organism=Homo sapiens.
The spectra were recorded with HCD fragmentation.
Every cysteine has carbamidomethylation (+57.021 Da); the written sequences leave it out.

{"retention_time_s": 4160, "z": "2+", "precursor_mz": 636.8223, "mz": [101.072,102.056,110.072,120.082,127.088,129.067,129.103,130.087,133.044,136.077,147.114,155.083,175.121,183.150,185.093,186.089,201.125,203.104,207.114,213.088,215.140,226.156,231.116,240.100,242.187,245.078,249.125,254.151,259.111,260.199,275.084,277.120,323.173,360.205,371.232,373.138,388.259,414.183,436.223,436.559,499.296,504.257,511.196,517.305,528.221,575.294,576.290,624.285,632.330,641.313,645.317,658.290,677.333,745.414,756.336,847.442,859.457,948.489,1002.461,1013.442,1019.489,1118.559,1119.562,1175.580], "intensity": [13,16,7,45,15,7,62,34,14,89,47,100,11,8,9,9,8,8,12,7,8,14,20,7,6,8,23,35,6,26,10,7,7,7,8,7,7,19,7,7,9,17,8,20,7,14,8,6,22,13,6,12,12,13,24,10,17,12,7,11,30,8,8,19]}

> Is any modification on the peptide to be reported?
No.

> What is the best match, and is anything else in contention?
1. PGVCNLDEQLK, probability 99%

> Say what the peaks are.
immonium Q: 101.072
immonium E: 102.056
a2: 127.088
y1-H2O: 129.103
y1-NH3: 130.087
immonium C(cam): 133.044
y1: 147.114
b2: 155.083
a3: 226.156
y2-H2O: 242.187
int. DE: 245.078
b3: 254.151
y2: 260.199
int. CN: 275.084
y3-NH3: 371.232
int. DEQ: 373.138
y3: 388.259
b4: 414.183
y4-H2O: 499.296
b5-NH3: 511.196
y4: 517.305
b6-NH3: 624.285
y5: 632.330
b6: 641.313
y6: 745.414
b7: 756.336
y7: 859.457
y8-NH3: 1002.461
b9: 1013.442
y8: 1019.489
y9: 1118.559
y9 13C: 1119.562
y10: 1175.580

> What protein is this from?
Microtubule-associated protein 1S (MAP1S, Q66K74), residues 48 to 58.

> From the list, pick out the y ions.
y1, y2, y3, y4, y5, y6, y7, y8, y9 and y10.